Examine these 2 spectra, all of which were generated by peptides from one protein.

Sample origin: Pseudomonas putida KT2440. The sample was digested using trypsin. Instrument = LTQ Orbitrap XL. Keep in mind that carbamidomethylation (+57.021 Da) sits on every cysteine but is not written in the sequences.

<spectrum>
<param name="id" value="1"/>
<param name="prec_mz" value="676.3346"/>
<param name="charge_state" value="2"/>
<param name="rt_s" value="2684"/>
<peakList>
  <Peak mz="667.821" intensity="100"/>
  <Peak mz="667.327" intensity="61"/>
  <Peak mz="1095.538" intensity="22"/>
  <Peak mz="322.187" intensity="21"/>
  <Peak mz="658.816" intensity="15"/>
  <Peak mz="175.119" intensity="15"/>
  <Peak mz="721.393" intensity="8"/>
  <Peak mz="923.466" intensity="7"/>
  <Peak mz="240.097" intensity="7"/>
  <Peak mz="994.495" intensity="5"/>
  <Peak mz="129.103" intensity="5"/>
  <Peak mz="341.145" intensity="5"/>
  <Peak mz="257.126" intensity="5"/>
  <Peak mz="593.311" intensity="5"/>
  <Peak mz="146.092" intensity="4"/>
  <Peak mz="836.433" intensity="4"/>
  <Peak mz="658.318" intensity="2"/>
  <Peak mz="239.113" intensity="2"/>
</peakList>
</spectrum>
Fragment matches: 667.821 (parent-NH3++), 667.327 (parent-H2O++), 1095.538 (y10), 322.187 (y2), 175.119 (y1), 721.393 (y6), 923.466 (y8), 240.097 (b2-NH3), 994.495 (y9), 341.145 (b3-NH3), 257.126 (b2), 593.311 (y5), 836.433 (y7), 239.113 (b2-H2O)
Best hit: QQTASDKAAEFR
Certainty: 0.99

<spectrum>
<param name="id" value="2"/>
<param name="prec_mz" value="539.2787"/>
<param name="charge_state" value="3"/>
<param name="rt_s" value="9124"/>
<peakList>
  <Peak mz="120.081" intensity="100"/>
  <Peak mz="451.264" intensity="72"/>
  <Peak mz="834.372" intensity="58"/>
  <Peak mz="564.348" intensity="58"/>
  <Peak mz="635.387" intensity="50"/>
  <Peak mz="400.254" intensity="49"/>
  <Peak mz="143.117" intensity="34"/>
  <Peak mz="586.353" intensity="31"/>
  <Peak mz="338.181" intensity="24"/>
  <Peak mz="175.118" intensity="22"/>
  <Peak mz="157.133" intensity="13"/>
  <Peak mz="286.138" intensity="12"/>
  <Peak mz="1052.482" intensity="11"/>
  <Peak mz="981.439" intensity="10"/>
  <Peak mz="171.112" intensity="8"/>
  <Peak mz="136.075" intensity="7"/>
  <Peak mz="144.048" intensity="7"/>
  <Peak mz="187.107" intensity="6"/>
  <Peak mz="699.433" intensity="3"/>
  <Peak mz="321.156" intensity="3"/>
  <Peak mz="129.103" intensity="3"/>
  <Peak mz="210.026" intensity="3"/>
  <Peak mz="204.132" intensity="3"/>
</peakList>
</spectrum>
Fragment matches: 120.081 (imm(F)), 451.264 (y3), 834.372 (b7), 564.348 (y4), 635.387 (y5), 338.181 (y2), 175.118 (y1), 1052.482 (b9), 981.439 (b8), 136.075 (imm(Y)), 321.156 (y2-NH3)
Best hit: TNRPYSDFAILYR
Certainty: 0.99

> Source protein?
ATP-dependent DNA helicase Rep (rep, Q88CB7).

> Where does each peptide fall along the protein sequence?
TNRPYSDFAILYR (338-350), QQTASDKAAEFR (491-502).

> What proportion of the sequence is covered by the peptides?
Residues covered: 25; residues in the protein: 669; coverage: 4%.